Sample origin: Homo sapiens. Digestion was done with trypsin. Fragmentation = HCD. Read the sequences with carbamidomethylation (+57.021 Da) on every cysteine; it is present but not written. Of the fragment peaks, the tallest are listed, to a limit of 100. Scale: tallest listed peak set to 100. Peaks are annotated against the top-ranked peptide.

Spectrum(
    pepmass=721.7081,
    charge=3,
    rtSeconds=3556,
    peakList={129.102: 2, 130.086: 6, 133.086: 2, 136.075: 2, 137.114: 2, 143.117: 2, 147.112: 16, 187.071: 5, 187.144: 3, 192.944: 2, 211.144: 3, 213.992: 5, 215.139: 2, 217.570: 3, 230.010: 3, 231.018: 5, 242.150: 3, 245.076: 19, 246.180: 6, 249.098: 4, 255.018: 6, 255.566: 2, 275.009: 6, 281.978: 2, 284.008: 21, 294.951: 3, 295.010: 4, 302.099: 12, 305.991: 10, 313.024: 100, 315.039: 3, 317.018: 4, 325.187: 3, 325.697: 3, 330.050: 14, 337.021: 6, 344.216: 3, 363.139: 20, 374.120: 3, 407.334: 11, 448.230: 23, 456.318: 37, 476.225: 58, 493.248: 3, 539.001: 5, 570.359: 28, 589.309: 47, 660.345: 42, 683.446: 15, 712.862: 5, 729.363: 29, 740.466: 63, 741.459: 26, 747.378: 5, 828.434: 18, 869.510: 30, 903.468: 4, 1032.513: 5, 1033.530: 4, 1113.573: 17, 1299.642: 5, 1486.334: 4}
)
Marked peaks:
- y1 +K, 147.112
- y2 +V, 246.180
- y4 +PL, 456.318
- y5 +N, 570.359
- y6 +I, 683.446
- y7 +G, 740.466
- y8 +E, 869.510
- y10 +DE, 1113.573
- y12 +GE, 1299.642
- b4, 493.248
- y1-18, 129.102
- y1-17, 130.086
- b2-17, 249.098
- b3-17, 363.139
- b4-17, 476.225
- b5-17, 589.309
- b6-17, 660.345
- b7-17, 747.378
- b9-17, 903.468
- b10-17, 1032.513
- GE internal, 187.071
- PL internal, 211.144
- ED internal, 245.076
- GED internal, 302.099
- INP internal, 325.187
- EDE internal, 374.120
Possible identities:
  QHNILASVGEDEEGINPLVK with an M+1 precursor	strong
Modifications: none
Elemental formula: C93H152N26O33
Calculated mass: 2161.1015 Da
Matched intensity: 57%
Protein: Vacuolar protein sorting-associated protein 11 homolog (VPS11, Q9H270)
Location: 95-114
Neutral mass: 2162.102 Da (M+1 peak)
Residues whose order the peaks leave open: Q1-I4, L5-V8, G9-E10, D11-E12, P17-L18